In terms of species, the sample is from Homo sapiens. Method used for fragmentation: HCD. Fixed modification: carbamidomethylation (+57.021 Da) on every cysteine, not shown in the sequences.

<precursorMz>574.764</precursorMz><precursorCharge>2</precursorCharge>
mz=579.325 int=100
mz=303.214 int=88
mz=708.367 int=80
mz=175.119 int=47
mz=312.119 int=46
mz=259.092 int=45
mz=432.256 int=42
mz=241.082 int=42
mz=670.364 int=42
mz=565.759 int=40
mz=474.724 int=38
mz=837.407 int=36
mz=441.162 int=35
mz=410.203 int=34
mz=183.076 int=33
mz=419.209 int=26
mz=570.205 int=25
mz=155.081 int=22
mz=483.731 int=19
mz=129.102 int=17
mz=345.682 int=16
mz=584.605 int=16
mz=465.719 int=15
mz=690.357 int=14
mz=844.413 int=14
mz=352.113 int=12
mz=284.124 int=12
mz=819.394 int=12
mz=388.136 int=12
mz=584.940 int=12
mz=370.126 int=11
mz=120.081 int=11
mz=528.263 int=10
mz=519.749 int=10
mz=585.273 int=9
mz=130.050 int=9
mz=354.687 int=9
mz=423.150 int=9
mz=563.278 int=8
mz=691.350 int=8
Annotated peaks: 579.325 (y4) | 303.214 (y2) | 708.367 (y5) | 175.119 (y1) | 312.119 (b3) | 259.092 (internal-EE) | 432.256 (y3) | 241.082 (internal-EE-H2O) | 565.759 (precursor-H2O++) | 474.724 (y7-H2O++) | 837.407 (y6) | 441.162 (b4) | 410.203 (y6-H2O++) | 183.076 (b2) | 419.209 (y6++) | 570.205 (b5) | 155.081 (a2) | 483.731 (y7++) | 345.682 (y5-H2O++) | 690.357 (y5-H2O) | 284.124 (a3) | 819.394 (y6-H2O) | 388.136 (internal-EEE) | 370.126 (internal-EEE-H2O) | 120.081 (Imm-F) | 354.687 (y5++) | 423.150 (b4-H2O)
Sequences that fit:
1) (-17.03)-QAEEEFEKR 0.99
Modifications: cyclisation to pyroglutamate on the N-terminus | Elemental formula: C49H73N13O19 | Calculated monoisotopic mass: 1147.5146 Da | Bond coverage: 7 of 8 | Organism: Homo sapiens | Measured neutral mass: 1147.513 Da | Residues whose order the peaks leave open: Q1-A2